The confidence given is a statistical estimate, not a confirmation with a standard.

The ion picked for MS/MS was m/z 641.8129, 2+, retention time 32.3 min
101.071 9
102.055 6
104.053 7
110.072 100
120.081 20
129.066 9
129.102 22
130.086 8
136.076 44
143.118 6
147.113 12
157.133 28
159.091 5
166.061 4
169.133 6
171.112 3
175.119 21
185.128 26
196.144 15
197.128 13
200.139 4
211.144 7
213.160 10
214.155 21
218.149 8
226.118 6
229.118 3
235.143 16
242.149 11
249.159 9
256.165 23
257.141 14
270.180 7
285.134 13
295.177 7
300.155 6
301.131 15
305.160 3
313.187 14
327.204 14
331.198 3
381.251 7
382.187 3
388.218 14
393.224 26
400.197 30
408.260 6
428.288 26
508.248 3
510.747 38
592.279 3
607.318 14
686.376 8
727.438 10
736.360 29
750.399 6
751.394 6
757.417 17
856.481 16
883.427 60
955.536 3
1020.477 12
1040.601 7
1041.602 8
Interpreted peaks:
110.072,imm. H
883.427,y7
136.076,imm. Y
510.747,y8 2+
400.197,b3
736.360,y6
393.224,y3
175.119,y1
120.081,imm. F
235.143,a2
301.131,int. YH
257.141,int. HF-CO
607.318,y5
285.134,int. HF
102.055,imm. E
229.118,int. EV
592.279,y9 2+
508.248,y4
382.187,b3-H2O
305.160,y2-NH3
Best match: VYHFEVDAFR
Certainty: 0.99
Calculated mass: 1281.6142 Da
Share of listed intensity explained: 50%
Probably mixed in: QIALVAGLQGPSK (2+), giving y1 147.113, b2 242.149, b3 313.187, y3 331.198, y4 388.218, y8 757.417, y9 856.481, y11 1040.601

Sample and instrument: The peptides come from proteins digested with trypsin. The instrument used was Q Exactive.